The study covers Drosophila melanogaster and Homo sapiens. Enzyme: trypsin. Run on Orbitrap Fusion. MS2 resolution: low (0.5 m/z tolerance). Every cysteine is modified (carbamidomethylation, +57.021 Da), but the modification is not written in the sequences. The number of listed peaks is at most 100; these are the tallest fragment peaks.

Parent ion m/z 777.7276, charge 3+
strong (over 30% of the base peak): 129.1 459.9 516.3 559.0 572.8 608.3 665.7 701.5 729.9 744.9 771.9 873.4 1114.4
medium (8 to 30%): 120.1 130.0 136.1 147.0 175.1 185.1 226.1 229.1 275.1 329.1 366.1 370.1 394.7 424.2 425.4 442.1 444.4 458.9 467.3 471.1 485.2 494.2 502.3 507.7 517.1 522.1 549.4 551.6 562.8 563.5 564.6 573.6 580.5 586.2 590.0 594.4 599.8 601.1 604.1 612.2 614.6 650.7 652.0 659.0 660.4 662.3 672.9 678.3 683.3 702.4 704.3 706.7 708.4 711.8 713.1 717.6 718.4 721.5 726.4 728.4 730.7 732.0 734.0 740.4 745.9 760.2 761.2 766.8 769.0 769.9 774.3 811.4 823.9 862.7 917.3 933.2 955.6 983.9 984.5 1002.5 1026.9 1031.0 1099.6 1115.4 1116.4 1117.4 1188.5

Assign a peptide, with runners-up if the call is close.
IDHTLHAENLANEEAANNVKK
Confidence in the match: confident

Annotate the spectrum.
* 129.1 = y_1-H2O
* 147.0 = y_1
* 229.1 = b_2
* 275.1 = y_2
* 366.1 = b_3
* 394.7 = b_7++
* 467.3 = b_4
* 516.3 = b_9++
* 559.0 = y_10++
* 572.8 = b_10++
* 594.4 = y_11++
* 608.3 = b_11++
* 665.7 = b_12++
* 729.9 = b_13++
* 771.9 = p-H2O+++
* 873.4 = y_8
* 917.3 = b_8
* 933.2 = y_17++
* 984.5 = y_9-H2O
* 1002.5 = y_9

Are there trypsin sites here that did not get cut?
missed=1; after K20.

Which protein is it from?
U5 small nuclear ribonucleoprotein 200 kDa helicase (Brr2, Q9VUV9, Drosophila melanogaster), residues 239 to 259.

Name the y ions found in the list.
y1, y2, y8, y9, y10, y11 and y17.